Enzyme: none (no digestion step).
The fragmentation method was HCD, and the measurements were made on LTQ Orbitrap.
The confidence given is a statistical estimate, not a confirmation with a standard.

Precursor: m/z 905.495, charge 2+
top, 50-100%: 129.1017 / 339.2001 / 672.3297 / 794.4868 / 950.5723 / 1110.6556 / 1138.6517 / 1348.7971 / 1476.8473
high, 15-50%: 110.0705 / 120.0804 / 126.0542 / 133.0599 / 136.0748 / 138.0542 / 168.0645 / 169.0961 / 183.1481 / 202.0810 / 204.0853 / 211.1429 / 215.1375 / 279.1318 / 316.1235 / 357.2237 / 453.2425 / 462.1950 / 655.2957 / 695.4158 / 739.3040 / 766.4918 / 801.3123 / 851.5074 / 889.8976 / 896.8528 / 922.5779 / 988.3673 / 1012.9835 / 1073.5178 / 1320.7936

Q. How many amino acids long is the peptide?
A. The peptide is 18 residues long.

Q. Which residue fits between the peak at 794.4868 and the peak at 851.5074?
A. gap=57.0206; residue=glycine (G); residue mass=57.0215

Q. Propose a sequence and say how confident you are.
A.
1. SRLPQLVGVSTPLQGGSN [confident]

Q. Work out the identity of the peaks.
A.
133.06: y1
183.15: LP-CO internal
202.08: y2-H2O
211.14: LP internal
316.12: y4-H2O
339.20: LPQ internal
357.22: b3
453.24: PLQGG internal
462.20: y5
655.30: y7-NH3
672.33: y7
695.42: b6
766.49: a7
794.49: b7
851.51: b8
922.58: a9
950.57: b9
1110.66: a11
1138.65: b11
1320.79: a13
1348.80: b13
1476.85: b14

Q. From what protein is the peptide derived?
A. Beta-1,4-galactosyltransferase 1 (B4GALT1, P15291), residues 48 to 65.

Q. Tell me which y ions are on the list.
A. y1, y5 and y7.

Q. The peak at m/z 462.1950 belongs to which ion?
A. The ion y5 gives the peak at m/z 462.1950; it corresponds to the last 5 residues (QGGSN), charge 1+.